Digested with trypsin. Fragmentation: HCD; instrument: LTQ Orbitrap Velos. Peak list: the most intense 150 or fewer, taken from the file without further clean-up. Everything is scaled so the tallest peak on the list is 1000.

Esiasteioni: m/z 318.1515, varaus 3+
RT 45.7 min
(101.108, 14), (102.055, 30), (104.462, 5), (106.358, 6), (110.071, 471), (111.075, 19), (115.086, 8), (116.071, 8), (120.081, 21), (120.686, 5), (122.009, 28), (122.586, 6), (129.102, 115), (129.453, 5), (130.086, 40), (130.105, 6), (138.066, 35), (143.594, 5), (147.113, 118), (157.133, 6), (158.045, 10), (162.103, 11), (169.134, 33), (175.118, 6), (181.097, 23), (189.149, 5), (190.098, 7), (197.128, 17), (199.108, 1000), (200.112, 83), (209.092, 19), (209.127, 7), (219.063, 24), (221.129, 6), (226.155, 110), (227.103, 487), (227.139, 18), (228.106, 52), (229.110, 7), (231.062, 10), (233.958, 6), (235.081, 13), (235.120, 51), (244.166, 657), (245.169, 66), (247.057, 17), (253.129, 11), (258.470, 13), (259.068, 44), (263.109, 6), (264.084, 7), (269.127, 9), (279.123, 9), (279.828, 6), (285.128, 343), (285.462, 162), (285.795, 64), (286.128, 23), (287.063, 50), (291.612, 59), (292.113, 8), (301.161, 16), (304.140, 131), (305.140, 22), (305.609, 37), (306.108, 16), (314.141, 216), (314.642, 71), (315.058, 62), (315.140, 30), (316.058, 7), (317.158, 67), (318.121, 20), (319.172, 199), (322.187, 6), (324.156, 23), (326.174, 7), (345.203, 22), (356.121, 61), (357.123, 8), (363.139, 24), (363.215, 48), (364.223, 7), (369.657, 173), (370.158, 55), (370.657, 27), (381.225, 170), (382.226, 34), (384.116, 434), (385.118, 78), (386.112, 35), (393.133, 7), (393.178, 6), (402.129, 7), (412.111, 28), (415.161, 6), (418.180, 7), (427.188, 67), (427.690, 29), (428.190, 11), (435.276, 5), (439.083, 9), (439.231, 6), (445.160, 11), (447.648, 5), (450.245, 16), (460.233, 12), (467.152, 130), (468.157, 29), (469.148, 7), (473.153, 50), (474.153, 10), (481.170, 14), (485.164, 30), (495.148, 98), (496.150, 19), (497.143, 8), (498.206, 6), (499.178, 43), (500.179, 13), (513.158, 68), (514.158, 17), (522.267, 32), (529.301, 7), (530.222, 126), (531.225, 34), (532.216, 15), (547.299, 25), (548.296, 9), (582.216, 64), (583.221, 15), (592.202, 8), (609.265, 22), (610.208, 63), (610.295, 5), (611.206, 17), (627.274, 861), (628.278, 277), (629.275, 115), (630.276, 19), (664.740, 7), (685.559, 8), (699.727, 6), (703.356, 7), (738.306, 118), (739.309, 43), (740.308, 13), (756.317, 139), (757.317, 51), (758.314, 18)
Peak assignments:
m/z 199.11: int(PE-CO)
m/z 627.27: y5+
m/z 244.17: y2+
m/z 227.10: int(PE)
m/z 110.07: H immonium
m/z 384.12: int(PC(mmts)H)
m/z 285.13: y7+++
m/z 628.28: y5+ 13C
m/z 314.14: y5++
m/z 369.66: y6-H2O++
m/z 381.23: y3+
m/z 285.46: y7+++ 13C
m/z 756.32: y6+
m/z 530.22: y4+
m/z 738.31: y6-H2O+
m/z 147.11: y1+
m/z 129.10: y1-H2O+
m/z 226.16: y2-H2O+
m/z 200.11: int(PE-CO) 13C
m/z 385.12: int(PC(mmts)H) 13C
m/z 314.64: y5++ 13C
m/z 513.16: int(EPC(mmts)H)
m/z 427.19: y7++
m/z 245.17: y2+ 13C
m/z 285.80: y7+++ 13C2
m/z 610.21: int(PEPC(mmts)H)
m/z 370.16: y6-H2O++ 13C
m/z 228.11: int(PE) 13C
m/z 235.12: int(HP)
m/z 757.32: y6+ 13C
m/z 287.06: int(C(mmts)H)
m/z 473.15: int(PEPC(mmts))
m/z 363.22: y3-H2O+
m/z 259.07: int(C(mmts)H-CO)
m/z 739.31: y6-H2O+ 13C
m/z 130.09: y1-NH3+
m/z 382.23: y3+ 13C
m/z 531.23: y4+ 13C
m/z 169.13: a2+
m/z 102.06: E immonium
m/z 315.14: y5++ 13C2
m/z 427.69: y7++ 13C
m/z 370.66: y6-H2O++ 13C2
m/z 219.06: int(PC(mmts)-CO)
m/z 324.16: int(PEP)
m/z 286.13: y7+++ 13C3
m/z 209.09: int(PE-H2O)
m/z 111.08: H immonium 13C
m/z 227.14: y2-NH3+
m/z 758.31: y6+ 13C2
m/z 514.16: int(EPC(mmts)H) 13C
m/z 611.21: int(PEPC(mmts)H) 13C
m/z 247.06: int(PC(mmts))
m/z 197.13: b2+
m/z 481.17: int(PC(mmts)HP)
m/z 101.11: K immonium
m/z 740.31: y6-H2O+ 13C2
m/z 428.19: y7++ 13C2
m/z 474.15: int(PEPC(mmts)) 13C
m/z 418.18: y7-H2O++
m/z 326.17: b3+
m/z 229.11: int(PE) 13C2
m/z 130.11: y1-H2O+ 13C
m/z 122.59: y2++
Proposed peptide: VPEPC(mmts)HPK (0.99)
Mods: methylthio (MMTS) blocking on C5 | Calculated monoisotopic mass: 951.4306 Da | Mass error: +2.1 ppm | Matched intensity: 79% | Bonds covered: 7 of 7 | Residues the ladder does not order: none